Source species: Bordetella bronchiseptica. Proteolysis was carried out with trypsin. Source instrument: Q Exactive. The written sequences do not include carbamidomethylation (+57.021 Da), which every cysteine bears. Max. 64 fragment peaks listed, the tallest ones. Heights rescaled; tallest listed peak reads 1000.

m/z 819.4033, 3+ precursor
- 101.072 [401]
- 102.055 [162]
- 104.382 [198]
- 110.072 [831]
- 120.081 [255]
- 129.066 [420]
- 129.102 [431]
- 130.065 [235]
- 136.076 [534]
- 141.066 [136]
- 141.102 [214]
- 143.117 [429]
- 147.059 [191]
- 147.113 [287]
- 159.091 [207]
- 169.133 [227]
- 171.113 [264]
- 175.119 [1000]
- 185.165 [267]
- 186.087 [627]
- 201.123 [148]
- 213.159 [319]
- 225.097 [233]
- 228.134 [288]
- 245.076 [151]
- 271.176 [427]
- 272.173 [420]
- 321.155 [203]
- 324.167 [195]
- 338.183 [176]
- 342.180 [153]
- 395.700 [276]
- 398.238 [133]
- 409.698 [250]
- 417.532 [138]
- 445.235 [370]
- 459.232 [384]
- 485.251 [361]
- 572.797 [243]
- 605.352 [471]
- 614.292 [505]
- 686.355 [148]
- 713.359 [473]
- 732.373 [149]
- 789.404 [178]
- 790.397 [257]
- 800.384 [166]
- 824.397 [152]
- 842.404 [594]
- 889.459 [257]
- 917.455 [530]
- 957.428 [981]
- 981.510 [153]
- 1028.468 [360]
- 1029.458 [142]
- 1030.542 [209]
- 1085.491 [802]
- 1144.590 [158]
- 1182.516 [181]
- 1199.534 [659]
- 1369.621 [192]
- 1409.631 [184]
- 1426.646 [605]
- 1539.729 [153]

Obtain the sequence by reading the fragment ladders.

Neutral mass 2455.188 Da (precursor m/z 819.4033, 3+).

y ions: C-terminus first, starting mass water plus a proton (19.018):
y1 175.119: +156.101 = R
y2 338.183: +163.064 = Y
y3 485.251: +147.068 = F
y4 614.292: +129.041 = E
y5 713.359: +99.067 = V
y6 842.404: +129.045 = E
y7 957.428: +115.024 = D
y8 1028.468: +71.040 = A
y9 1085.491: +57.023 = G
y10 1199.534: +114.043 = N
y12 1369.621: +170.087 = a gap that may be A + V, or G + L/I (this step gives no order)
y13 1426.646: +57.025 = G
y14 1539.729: +113.083 = L/I
From: last y ion; to: whole peptide (MH+); difference: 916.47 = a gap (residues unknown)

b ions read from the N-terminal end; the starting point is a proton (1.007):
b(n) 129.066: +128.059 = a gap that may be Q, or A + G (this step gives no order)
b(n) 186.087: +57.021 = G
b(n) 917.455: +731.368 = a gap (residues unknown)
b(n) 1030.542: +113.087 = L/I
b(n) 1144.590: +114.048 = possibly N, or G + G

b 1144.590 plus y 1369.621 differs from the neutral mass plus two protons by 57.01 = G
b 1144.590 plus y 1199.534 differs from the neutral mass plus two protons by 113.08 = L/I

Partial sequence: <gap 128.059>G<gap 731.368>LGGLNGADEVEFYR. Read L as L or I.

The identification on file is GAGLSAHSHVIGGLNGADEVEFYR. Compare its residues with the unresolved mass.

- GA: calculated 128.059, observed 128.059
- LSAHSHV: calculated 731.371, observed 731.368
The whole peptide comes to 2455.188 Da, against 2455.188 measured.

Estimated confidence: 99%
What each peak is:
mz,ion
101.072,a2+
102.055,immonium E
110.072,immonium H
120.081,immonium F
129.066,b2+
136.076,immonium Y
143.117,int GL-CO
171.113,int GL
175.119,y1+
185.165,int VI-CO
186.087,b3+
201.123,int LS
213.159,int VI
225.097,int HS
228.134,int LN
245.076,int DE
321.155,y2-NH3+
324.167,int SHV
338.183,y2+
342.180,int GGLN
409.698,b9++
459.232,b10++
485.251,y3+
572.797,b13++
614.292,y4+
686.355,b15++
713.359,y5+
800.384,b9-H2O+
824.397,y6-H2O+
842.404,y6+
889.459,a10+
917.455,b10+
957.428,y7+
1028.468,y8+
1030.542,b11+
1085.491,y9+
1144.590,b13+
1182.516,y10-NH3+
1199.534,y10+
1369.621,y12+
1409.631,y13-NH3+
1426.646,y13+
1539.729,y14+